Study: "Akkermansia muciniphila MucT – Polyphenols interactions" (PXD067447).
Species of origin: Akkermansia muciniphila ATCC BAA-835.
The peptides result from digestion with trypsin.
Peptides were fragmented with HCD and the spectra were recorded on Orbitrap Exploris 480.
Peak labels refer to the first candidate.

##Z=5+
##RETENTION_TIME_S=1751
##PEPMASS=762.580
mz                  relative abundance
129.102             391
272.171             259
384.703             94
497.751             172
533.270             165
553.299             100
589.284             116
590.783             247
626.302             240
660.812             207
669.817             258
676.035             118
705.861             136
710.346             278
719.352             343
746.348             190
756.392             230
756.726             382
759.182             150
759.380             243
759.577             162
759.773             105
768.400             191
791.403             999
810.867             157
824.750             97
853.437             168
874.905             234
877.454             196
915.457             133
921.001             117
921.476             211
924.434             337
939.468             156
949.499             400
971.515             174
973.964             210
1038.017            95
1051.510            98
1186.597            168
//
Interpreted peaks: {"791.403": "y22(3+)", "719.352": "b13(2+)", "924.434": "y17(2+)", "710.346": "b13-H2O(2+)", "272.171": "y2", "669.817": "b12(2+)", "590.783": "b10(2+)", "759.380": "precursor-NH3(5+)+i", "626.302": "b11(2+)", "973.964": "y18(2+)", "660.812": "b12-H2O(2+)", "768.400": "b6", "746.348": "y14(2+)", "497.751": "b8(2+)", "853.437": "y24(3+)", "1186.597": "y22(2+)", "533.270": "b9(2+)", "759.577": "precursor-NH3(5+)+2i", "810.867": "y15(2+)", "759.182": "precursor-NH3(5+)", "915.457": "y26(3+)", "589.284": "y10(2+)", "759.773": "precursor-NH3(5+)+3i", "1038.017": "y19(2+)", "384.703": "b6(2+)"}
Best match: KPREQEPEADASVPSIKVVQEGAADFSEDAAREPR
P(correct): 90%
Alternative assignments: none
Molecular formula: C161H258N48O59; Share of listed intensity explained: 65%; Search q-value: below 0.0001; From protein: Transcription termination factor Rho (rho, B2UQ10); Residues: 191-225; Taxon: Akkermansia muciniphila; Observed mass: 3807.864 Da; Order not shown by the fragments: K1-E6, P7-E8, P14-I16, V19-Q20, G22-D25, F26-E33, P34-R35